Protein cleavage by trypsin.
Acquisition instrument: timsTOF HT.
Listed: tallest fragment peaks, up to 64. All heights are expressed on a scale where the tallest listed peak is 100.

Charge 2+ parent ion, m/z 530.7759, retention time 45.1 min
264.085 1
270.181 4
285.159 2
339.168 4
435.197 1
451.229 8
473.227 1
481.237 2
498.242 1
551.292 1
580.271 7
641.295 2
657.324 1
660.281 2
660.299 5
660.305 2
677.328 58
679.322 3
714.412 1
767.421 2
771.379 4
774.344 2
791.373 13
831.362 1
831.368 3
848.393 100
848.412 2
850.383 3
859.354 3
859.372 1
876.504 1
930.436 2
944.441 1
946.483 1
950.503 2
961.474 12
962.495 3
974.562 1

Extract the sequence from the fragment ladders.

The 2+ precursor at m/z 530.7759 corresponds to a neutral mass of 1059.537 Da.

The y ions, taken from the C-terminus, build up from water plus a proton (19.018):
y 451.229: +432.211 = residues not identified by this step
y 580.271: +129.042 = E
y 677.328: +97.057 = P
y 791.373: +114.045 = N
y 848.393: +57.020 = G
y 961.474: +113.081 = L/I
From the last y ion to the intact peptide (MH+): 99.07 = V

So far the sequence reads VLGNPE<432.211>, with masses in place of the unread parts. L stands for leucine or isoleucine, which have the same mass.

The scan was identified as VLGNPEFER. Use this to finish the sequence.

FER accounts for the 432.211 gap (calc. 432.212).
Calculated mass 1059.535 Da; observed 1059.537 Da.

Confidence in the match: high, 99%
Peak assignments: 451.229 -> y3 +FER | 580.271 -> y4 +E | 677.328 -> y5 +P | 339.168 -> y5++ | 791.373 -> y6 +N | 848.393 -> y7 +G | 961.474 -> y8 +L | 481.237 -> y8++ | 270.181 -> b3 +VLG | 660.299 -> y5-NH3 | 774.344 -> y6-NH3 | 831.362 -> y7-NH3 | 944.441 -> y8-NH3